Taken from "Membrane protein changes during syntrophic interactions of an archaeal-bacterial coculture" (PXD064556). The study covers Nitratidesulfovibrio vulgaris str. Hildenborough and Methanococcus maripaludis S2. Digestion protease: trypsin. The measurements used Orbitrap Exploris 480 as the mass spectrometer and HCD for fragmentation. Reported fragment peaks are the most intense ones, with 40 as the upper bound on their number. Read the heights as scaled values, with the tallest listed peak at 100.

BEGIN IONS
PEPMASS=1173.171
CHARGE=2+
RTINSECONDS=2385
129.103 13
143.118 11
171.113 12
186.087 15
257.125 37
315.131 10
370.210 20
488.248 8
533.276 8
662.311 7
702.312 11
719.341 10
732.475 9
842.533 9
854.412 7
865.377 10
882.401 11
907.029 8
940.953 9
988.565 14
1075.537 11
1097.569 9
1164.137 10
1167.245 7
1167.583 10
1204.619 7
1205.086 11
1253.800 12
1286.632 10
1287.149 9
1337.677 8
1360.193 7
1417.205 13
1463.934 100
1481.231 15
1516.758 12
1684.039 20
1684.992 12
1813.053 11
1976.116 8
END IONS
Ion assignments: 129.103: y1-H2O, 186.087: b2, 257.125: b3, 370.210: b4, 533.276: b5, 662.311: b6, 702.312: b7-NH3, 719.341: b7, 732.475: y14++, 854.412: a8, 865.377: b8-NH3, 882.401: b8, 907.029: y17++, 988.565: y18++, 1164.137: parent-H2O++, 1253.800: y12, 1463.934: y14, 1684.039: y16, 1813.053: y17, 1976.116: y18
Potential peptides:
1. ANALYEGYPLSTALARPLIAIK 0.90
Formula: C109H177N27O30
Explained intensity: 63%
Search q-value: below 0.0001
Residues the ladder does not order: A1-N2, P9-L10, S11-K22